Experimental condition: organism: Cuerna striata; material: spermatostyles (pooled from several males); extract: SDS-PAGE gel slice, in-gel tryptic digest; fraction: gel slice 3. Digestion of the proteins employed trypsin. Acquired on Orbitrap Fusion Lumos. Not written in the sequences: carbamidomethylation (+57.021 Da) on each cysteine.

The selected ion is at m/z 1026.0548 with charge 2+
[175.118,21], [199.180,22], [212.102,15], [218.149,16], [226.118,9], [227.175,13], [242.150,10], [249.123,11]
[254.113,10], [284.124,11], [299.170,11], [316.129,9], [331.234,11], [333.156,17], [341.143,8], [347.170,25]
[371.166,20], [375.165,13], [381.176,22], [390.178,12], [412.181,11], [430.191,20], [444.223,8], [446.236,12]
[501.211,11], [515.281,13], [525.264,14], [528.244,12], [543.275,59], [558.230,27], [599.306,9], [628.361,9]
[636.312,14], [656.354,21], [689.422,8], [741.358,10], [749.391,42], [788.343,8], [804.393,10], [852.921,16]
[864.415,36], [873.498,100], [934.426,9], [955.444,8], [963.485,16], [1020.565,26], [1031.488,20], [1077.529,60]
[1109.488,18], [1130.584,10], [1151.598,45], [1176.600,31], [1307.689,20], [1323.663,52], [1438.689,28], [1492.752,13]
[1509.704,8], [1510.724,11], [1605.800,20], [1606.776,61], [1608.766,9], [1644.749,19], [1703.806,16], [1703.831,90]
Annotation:
- a(2), 199.180
- y(2), 218.149
- b(2), 227.175
- int. LQG, 299.170
- y(3), 331.234
- int. QGF, 333.156
- int. QGFG, 390.178
- int. PSSSA, 430.191
- int. LQGF, 446.236
- int. PSSSAL, 543.275
- b(6)-NH3, 599.306
- y(7), 689.422
- y(9), 873.498
- y(10), 1020.565
- y(11), 1151.598
- y(13), 1307.689
- y(15), 1492.752
- b(17)-NH3, 1703.831
Interpretation: ILQGFGQGVMFPSSSALIAK (fairly high)
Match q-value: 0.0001 | Protein match: Major facilitator superfamily (MFS) profile domain-containing protein (g.30434, A0A1B6G330) | Location: 144-163 | Neutral mass: 2050.095 Da | Order not fixed by the main ion series: Q3-F5, G6-Q7, G8-V9, P12-S13, S14-L17, A19-K20